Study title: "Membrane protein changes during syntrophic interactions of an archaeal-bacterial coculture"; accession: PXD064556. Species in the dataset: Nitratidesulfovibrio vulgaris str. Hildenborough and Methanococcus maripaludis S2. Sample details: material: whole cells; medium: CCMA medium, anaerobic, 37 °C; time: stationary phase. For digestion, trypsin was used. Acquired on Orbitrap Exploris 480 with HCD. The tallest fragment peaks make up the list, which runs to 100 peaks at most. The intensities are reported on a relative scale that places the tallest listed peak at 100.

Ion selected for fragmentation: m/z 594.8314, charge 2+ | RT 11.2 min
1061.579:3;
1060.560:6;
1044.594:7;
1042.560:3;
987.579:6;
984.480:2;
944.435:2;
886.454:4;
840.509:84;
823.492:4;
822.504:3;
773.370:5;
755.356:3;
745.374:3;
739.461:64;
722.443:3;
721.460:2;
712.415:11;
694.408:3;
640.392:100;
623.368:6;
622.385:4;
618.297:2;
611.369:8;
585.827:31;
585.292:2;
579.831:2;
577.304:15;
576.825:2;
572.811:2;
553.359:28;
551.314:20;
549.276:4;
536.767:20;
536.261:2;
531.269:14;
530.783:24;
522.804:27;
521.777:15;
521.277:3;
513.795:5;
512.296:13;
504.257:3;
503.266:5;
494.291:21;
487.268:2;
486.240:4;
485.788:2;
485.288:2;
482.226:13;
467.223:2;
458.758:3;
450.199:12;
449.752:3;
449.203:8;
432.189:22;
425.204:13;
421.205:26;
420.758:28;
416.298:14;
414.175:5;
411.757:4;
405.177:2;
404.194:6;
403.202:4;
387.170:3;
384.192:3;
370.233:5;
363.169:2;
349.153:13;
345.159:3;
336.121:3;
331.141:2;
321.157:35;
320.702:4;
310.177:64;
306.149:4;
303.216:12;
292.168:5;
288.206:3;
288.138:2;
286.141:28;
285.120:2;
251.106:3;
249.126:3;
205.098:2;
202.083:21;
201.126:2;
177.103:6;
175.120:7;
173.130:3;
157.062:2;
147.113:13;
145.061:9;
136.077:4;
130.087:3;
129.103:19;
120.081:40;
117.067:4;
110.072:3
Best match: unassigned